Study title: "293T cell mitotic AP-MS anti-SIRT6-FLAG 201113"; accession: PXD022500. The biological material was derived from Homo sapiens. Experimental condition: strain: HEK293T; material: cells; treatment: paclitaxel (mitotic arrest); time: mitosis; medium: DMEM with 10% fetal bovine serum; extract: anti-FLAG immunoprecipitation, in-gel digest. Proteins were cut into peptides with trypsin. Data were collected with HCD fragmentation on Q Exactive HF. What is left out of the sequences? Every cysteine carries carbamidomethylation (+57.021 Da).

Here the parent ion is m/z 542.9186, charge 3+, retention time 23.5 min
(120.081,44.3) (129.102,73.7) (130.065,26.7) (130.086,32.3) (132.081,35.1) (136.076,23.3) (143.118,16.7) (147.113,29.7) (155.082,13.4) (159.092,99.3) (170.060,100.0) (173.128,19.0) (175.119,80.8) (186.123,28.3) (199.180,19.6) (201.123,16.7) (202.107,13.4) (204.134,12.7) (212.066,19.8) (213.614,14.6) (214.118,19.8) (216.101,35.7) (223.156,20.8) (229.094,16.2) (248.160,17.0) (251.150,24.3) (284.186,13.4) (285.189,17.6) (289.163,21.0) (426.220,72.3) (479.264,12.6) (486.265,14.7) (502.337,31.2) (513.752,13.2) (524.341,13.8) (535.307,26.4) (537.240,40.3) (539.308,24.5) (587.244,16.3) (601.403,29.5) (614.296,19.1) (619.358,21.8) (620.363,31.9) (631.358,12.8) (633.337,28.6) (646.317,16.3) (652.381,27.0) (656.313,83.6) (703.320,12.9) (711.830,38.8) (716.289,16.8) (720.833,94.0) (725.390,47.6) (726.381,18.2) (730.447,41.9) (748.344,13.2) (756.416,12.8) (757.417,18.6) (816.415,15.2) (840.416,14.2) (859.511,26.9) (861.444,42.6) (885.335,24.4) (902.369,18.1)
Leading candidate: WEAERDDWLHNR
Confidence: 0.99
PTMs: none
Elemental formula: C71H99N23O22
Theoretical neutral mass: 1625.7335 Da
Intensity explained: 36%
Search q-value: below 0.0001
Protein match: CCAAT/enhancer-binding protein zeta (CEBPZ, Q03701)
Protein positions: 1015-1026
Neutral mass: 1625.734 Da
Order not fixed by the main ion series: A3-D6
Identified fragments:
159.092 → imm. W
175.119 → y_1
213.614 → y_3^2+
289.163 → y_2
426.220 → y_3
537.240 → precursor-17^3+
539.308 → y_4
656.313 → y_10^2+
711.830 → y_11-18^2+
720.833 → y_11^2+
725.390 → y_5
840.416 → y_6
885.335 → b_7-17
902.369 → b_7